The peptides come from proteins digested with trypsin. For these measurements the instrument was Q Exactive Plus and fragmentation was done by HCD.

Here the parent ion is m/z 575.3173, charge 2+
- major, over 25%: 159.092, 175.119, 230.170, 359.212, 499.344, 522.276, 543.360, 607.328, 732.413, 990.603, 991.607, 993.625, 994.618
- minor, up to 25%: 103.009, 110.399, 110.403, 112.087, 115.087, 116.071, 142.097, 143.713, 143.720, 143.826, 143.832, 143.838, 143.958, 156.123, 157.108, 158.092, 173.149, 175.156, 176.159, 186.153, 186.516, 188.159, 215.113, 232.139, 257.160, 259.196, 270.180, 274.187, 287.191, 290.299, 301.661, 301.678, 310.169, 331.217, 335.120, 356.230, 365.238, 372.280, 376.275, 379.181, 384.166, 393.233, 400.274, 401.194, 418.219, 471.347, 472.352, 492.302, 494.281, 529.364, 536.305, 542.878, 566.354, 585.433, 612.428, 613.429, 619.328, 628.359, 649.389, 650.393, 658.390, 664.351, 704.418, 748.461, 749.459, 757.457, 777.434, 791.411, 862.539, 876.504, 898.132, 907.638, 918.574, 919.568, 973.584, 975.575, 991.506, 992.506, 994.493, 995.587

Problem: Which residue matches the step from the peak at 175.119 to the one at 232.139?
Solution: The gap equals 57.020 and corresponds to glycine (G), which has a residue mass of 57.021.

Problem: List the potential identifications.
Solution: [TMT6plex]-EYPIWGR
P(correct): 99%

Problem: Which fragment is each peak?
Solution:
* 175.119 = y1
* 232.139 = y2
* 418.219 = y3
* 628.359 = y5
* 359.212 = b1
* 522.276 = b2
* 619.328 = b3
* 732.413 = b4
* 157.108 = y1-H2O
* 158.092 = y1-NH3
* 215.113 = y2-NH3
* 401.194 = y3-NH3
* 331.217 = a1
* 494.281 = a2
* 704.418 = a4
* 112.087 = imm. R-NH3
* 159.092 = imm. W
* 230.170 = intact tag

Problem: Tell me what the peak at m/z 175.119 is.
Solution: m/z 175.119 represents y1, namely the last residue (R), charge 1+.